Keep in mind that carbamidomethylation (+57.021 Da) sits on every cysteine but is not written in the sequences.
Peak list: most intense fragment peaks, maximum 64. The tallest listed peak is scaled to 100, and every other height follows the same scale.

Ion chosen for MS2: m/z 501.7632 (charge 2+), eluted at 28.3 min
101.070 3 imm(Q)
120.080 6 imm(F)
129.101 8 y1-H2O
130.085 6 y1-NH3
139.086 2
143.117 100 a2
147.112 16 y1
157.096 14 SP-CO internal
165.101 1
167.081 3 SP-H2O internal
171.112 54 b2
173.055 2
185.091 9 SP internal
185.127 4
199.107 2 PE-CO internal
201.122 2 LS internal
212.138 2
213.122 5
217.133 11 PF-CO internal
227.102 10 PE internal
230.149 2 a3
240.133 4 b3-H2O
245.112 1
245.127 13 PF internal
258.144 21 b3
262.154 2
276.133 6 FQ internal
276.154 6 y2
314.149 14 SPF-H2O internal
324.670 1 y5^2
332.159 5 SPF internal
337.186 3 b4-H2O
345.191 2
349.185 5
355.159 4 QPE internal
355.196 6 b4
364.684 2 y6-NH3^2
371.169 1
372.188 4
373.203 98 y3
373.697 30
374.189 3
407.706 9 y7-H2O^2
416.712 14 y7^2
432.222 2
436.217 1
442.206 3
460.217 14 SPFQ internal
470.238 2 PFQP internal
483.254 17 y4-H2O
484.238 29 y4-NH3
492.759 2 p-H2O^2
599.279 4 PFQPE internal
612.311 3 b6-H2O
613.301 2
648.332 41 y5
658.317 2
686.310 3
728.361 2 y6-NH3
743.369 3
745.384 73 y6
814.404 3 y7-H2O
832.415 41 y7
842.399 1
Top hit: GLSPFQPEK, near certain
Calculated monoisotopic mass: 1001.5182 Da; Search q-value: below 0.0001; Protein: Uncharacterized protein (Fjoh_3640, A5FDS1); Protein positions: 42-50; Organism: Flavobacterium johnsoniae; Neutral mass: 1001.512 Da; Residues the ladder does not order: G1-L2, F5-Q6

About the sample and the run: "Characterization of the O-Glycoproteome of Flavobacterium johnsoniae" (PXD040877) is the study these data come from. The sample comes from Flavobacterium johnsoniae UW101. The sample: strain: UW101; material: soluble fraction; extract: SDS-PAGE gel bands, trypsin digest. Cleaved with trypsin. Analysis was carried out on Orbitrap Fusion Lumos.